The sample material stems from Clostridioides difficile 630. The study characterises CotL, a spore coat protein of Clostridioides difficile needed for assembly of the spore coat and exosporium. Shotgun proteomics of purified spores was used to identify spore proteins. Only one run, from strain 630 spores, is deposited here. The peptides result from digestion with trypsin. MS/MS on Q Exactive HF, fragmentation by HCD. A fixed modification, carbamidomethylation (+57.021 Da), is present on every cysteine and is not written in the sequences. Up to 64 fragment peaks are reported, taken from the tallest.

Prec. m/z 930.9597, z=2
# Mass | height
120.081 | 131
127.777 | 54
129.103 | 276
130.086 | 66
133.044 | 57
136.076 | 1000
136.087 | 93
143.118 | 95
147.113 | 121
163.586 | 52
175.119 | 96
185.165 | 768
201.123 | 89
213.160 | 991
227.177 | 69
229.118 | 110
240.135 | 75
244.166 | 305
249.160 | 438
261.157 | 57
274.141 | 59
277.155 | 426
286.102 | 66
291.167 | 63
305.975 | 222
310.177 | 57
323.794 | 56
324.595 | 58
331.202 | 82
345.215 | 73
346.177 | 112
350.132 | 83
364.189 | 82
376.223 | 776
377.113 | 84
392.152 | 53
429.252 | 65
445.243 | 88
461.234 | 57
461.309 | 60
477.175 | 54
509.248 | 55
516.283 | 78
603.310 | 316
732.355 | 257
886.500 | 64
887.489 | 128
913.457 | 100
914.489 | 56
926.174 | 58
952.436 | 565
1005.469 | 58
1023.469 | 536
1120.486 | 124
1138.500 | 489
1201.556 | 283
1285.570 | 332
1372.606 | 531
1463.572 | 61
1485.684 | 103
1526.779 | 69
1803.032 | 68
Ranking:
#1 VIYLSFDAGYESGNTPK (probable, 90%)
Modified residues: none; Explained intensity: 76%; Bond coverage: 13 of 16; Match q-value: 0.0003; Protein match: Delta-lactam-biosynthetic de-N-acteylase (CD630_14300, Q18BV2); Protein's organism: Clostridioides difficile; Precursor neutral mass: 1859.905 Da; Order taken from the database: V1-I2, G9-Y10, G13-N14
Identified fragments: 120.081 is imm(F); 129.103 is y1-H2O; 130.086 is y1-NH3; 136.076 is imm(Y); 147.113 is y1; 185.165 is a2; 201.123 is LS internal; 213.160 is b2; 244.166 is y2; 249.160 is IY-CO internal; 277.155 is IY internal; 345.215 is y3; 346.177 is YLS-H2O internal; 350.132 is SFD internal; 364.189 is YLS internal; 376.223 is b3; 516.283 is y5; 603.310 is y6; 732.355 is y7; 952.436 is y9; 1005.469 is y10-H2O; 1023.469 is y10; 1120.486 is y11-H2O; 1138.500 is y11; 1285.570 is y12; 1372.606 is y13; 1485.684 is y14